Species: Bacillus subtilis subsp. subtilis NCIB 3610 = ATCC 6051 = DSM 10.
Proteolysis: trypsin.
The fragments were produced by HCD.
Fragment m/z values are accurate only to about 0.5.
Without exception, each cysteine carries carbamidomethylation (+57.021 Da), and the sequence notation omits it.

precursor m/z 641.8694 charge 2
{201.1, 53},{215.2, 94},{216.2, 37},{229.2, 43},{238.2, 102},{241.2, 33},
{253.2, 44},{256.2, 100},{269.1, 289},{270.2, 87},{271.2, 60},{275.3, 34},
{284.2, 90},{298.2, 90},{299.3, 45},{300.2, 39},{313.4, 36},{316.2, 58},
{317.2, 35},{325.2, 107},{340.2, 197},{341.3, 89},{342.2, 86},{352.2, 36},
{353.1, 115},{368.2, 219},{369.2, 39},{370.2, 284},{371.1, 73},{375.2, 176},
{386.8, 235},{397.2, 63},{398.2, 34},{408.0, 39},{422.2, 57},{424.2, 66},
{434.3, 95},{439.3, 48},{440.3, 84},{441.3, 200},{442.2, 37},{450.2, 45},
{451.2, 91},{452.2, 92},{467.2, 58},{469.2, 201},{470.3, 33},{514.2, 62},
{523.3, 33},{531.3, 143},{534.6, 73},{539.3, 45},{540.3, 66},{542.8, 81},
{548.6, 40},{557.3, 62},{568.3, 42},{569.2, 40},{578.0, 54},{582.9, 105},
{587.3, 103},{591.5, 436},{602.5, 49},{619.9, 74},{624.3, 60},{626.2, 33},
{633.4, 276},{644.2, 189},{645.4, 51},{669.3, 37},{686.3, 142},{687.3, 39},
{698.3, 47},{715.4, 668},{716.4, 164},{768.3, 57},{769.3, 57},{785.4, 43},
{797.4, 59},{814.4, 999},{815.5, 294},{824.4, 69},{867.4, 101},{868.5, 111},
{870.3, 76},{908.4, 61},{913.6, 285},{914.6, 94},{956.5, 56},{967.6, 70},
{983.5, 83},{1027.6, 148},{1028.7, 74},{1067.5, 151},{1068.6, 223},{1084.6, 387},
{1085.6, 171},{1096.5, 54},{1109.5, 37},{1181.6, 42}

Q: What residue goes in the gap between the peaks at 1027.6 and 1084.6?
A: Delta = 57.0; match: glycine (G) (residue mass 57.0).

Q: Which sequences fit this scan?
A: TPGNVVALRPMK
Assignment confidence: very high, 99%

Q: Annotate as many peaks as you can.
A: 238.2 b3-H2O, 256.2 b3, 352.2 b4-H2O, 353.1 b4-NH3, 370.2 b4, 371.1 b4 13C, 375.2 y3, 441.3 a5, 451.2 b5-H2O, 452.2 b5-NH3, 469.2 b5, 470.3 b5 13C, 531.3 y4, 540.3 a6, 542.8 y10++, 568.3 b6, 591.5 y11++, 644.2 y5, 645.4 y5 13C, 698.3 y6-NH3, 715.4 y6, 716.4 y6 13C, 797.4 y7-NH3, 814.4 y7, 815.5 y7 13C, 908.4 b9, 913.6 y8, 914.6 y8 13C, 1027.6 y9, 1028.7 y9 13C, 1067.5 y10-NH3, 1084.6 y10, 1085.6 y10 13C, 1181.6 y11

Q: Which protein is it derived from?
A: Cell shape-determining protein MreB (mreB, Q01465), residues 58 to 69.